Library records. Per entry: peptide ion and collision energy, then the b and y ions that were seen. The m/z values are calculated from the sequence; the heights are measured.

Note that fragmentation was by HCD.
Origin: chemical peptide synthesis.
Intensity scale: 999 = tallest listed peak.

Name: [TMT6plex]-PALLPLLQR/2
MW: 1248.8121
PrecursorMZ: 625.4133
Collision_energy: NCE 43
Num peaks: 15
175.119 679 y1
303.178 100 y2
327.223 40 b1
398.260 529 b2
416.262 70 y3
511.344 839 b3
529.346 30 y4
624.428 999 b4
626.398 390 y5
721.481 70 b5
739.482 120 y6
834.565 200 b6
852.567 90 y7
923.604 100 y8
947.649 30 b7

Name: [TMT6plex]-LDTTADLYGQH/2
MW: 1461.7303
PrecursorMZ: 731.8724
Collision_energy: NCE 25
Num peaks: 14
156.077 999 y1
284.135 90 y2
341.157 410 y3
343.254 80 b1
458.281 170 b2
504.220 150 y4
559.329 40 b3
617.304 290 y5
846.441 539 b6
959.525 380 b7
1005.464 60 y9
1122.588 280 b8
1179.609 160 b9
1307.668 549 b10

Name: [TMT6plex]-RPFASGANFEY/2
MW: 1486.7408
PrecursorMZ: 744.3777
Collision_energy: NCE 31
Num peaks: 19
182.081 100 y1
311.124 30 y2
386.271 150 b1
394.734 30 b5 2+
423.245 30 b6 2+
458.192 20 y3
458.764 130 b7 2+
515.785 979 b8 2+
589.319 480 b9 2+
630.393 20 b3
653.841 999 b10 2+
701.430 40 b4
788.462 30 b5
845.483 50 b6
916.520 140 b7
1030.563 470 b8
1102.484 30 y10
1177.632 90 b9
1306.674 60 b10

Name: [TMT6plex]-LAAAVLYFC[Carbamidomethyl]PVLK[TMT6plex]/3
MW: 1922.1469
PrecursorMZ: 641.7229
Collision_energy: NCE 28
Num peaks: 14
343.244 260 y4 2+
376.276 150 y1
423.259 190 y5 2+
489.360 180 y2
556.366 60 b4
588.428 90 y3
655.434 310 b5
685.481 999 y4
768.518 480 b6
845.512 190 y5
931.581 330 b7
992.580 50 y6
1078.650 160 b8
1238.681 90 b9

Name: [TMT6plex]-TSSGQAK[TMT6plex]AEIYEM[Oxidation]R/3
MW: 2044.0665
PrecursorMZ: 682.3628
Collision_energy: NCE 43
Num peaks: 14
175.119 673 y1
322.154 98 y2
331.218 315 b1
418.250 163 b2
505.282 163 b3
559.832 315 b7 2+
562.303 174 b4
595.351 293 b8 2+
659.872 999 b9 2+
690.362 250 b5
716.414 261 b10 2+
761.399 195 b6
797.946 130 b11 2+
862.467 87 b12 2+

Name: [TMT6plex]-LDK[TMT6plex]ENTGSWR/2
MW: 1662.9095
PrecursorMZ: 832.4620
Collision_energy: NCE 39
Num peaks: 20
175.119 869 y1
343.254 300 b1
361.198 190 y2
448.230 70 y3
458.281 999 b2
505.252 260 y4
529.816 90 b5 2+
580.340 20 b6 2+
603.825 100 y8 2+
606.299 170 y5
608.851 70 b7 2+
652.367 40 b8 2+
720.342 290 y6
815.539 40 b3
849.385 110 y7
944.582 60 b4
1058.625 90 b5
1206.643 290 y8
1216.694 30 b7
1321.670 50 y9

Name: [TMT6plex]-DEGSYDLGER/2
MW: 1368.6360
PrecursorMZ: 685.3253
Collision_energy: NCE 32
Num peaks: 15
175.119 260 y1
345.197 140 b1
361.183 30 y3
474.267 859 y4
531.261 30 b3
589.294 20 y5
618.293 80 b4
752.357 20 y6
781.357 60 b5
839.389 20 y7
896.383 999 b6
1009.468 90 b7
1025.453 140 y9
1066.489 80 b8
1195.532 140 b9

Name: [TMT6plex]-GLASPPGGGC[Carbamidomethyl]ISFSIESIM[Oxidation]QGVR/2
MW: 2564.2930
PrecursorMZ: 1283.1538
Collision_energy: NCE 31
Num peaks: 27
175.119 40 y1
287.192 20 b1
400.276 80 b2
471.313 170 b3
558.345 400 b4
606.303 20 y5
655.398 20 b5
806.419 40 y7
809.472 20 b7
866.493 20 b8
923.515 10 b9
935.461 20 y8
955.959 30 y18 2+
1004.485 340 y19 2+
1048.001 20 y20 2+
1048.546 20 y9
1083.545 30 b10
1135.578 50 y10
1196.630 40 b11
1282.646 799 y11
1283.661 999 b12
1369.678 30 y12
1430.730 30 b13
1630.846 10 b15
1759.889 20 b16
1846.921 40 b17
1910.910 30 y18

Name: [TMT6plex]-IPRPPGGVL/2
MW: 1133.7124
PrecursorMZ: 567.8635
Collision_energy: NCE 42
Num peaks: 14
132.102 90 y1
231.170 150 y2
343.254 859 b1
347.234 20 b4 2+
395.760 10 b5 2+
424.271 30 b6 2+
442.266 150 y5
452.782 90 b7 2+
502.316 40 b8 2+
539.319 999 y6
596.408 40 b3
695.420 20 y7
792.473 789 y8
904.557 10 b7

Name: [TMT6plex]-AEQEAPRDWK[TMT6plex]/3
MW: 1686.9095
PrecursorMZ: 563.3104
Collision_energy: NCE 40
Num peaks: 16
301.207 300 b1
376.276 728 y1
430.250 385 b2
465.772 128 y5 2+
501.290 585 y6 2+
506.275 100 b7 2+
558.308 628 b3
562.355 699 y2
565.811 57 y7 2+
629.841 200 y8 2+
677.382 400 y3
687.351 999 b4
694.362 143 y9 2+
758.388 685 b5
855.441 43 b6
930.536 43 y5

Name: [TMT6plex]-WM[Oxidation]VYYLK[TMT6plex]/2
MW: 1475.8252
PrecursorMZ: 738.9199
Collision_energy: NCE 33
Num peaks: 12
376.276 979 y1
416.250 999 b1
489.360 480 y2
563.285 310 b2
652.423 450 y3
662.353 190 b3
815.486 430 y4
825.417 110 b4
914.555 200 y5
988.480 90 b5
1061.590 70 y6
1101.564 60 b6

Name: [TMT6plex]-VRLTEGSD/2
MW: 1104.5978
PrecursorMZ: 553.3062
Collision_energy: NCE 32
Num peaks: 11
134.045 649 y1
221.077 969 y2
278.098 210 y3
329.239 230 b1
350.239 220 b4 2+
407.141 60 y4
414.761 999 b5 2+
443.271 440 b6 2+
485.340 100 b2
486.787 929 b7 2+
508.189 50 y5